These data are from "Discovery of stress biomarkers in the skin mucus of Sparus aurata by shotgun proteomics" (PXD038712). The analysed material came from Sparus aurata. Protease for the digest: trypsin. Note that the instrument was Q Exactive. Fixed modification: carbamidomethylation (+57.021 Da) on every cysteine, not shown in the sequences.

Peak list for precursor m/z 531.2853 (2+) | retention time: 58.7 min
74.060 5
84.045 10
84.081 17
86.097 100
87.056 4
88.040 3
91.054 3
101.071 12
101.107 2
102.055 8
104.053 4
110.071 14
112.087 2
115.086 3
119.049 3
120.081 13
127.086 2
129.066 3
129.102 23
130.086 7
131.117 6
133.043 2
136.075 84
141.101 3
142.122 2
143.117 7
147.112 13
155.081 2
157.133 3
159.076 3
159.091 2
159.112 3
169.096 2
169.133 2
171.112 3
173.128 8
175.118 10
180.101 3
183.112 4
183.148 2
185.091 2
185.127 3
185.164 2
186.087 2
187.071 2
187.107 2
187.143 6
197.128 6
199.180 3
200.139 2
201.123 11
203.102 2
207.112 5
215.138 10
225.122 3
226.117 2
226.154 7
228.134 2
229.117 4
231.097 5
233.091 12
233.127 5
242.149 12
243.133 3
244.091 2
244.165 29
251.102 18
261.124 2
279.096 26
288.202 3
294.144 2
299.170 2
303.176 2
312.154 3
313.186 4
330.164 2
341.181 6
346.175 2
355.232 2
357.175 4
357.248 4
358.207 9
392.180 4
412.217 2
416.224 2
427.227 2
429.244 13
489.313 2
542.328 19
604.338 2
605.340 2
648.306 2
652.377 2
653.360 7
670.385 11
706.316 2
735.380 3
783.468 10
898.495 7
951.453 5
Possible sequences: {"YDLQLANPK": 0.99}
Mods: none; Theoretical neutral mass: 1060.5553 Da; Error: +0.7 ppm; Cleavages seen: 8 of 8; Taxon: Sparus aurata; Precursor neutral mass: 1060.556 Da
Labelled peaks: 147.11 [y1]; 244.17 [y2]; 358.21 [y3]; 429.24 [y4]; 542.33 [y5]; 670.39 [y6]; 783.47 [y7]; 898.50 [y8]; 279.10 [b2]; 392.18 [b3]; 129.10 [y1-18]; 130.09 [y1-17]; 226.15 [y2-18]; 341.18 [y3-17]; 412.22 [y4-17]; 653.36 [y6-17]; 251.10 [a2]; 157.13 [int. LA-28]; 185.13 [int. LA]; 186.09 [int. AN]; 201.12 [int. DL-28]; 229.12 [int. DL]; 242.15 [int. LQ]; 299.17 [int. LAN]; 313.19 [int. QLA]; 355.23 [int. LQL]; 357.18 [int. DLQ]; 427.23 [int. QLAN]; 84.05 [imm Q-17]; 84.08 [imm K-17]; 86.10 [imm L/I]; 87.06 [imm N]; 88.04 [imm D]; 101.07 [imm Q]; 101.11 [imm K]; 136.08 [imm Y]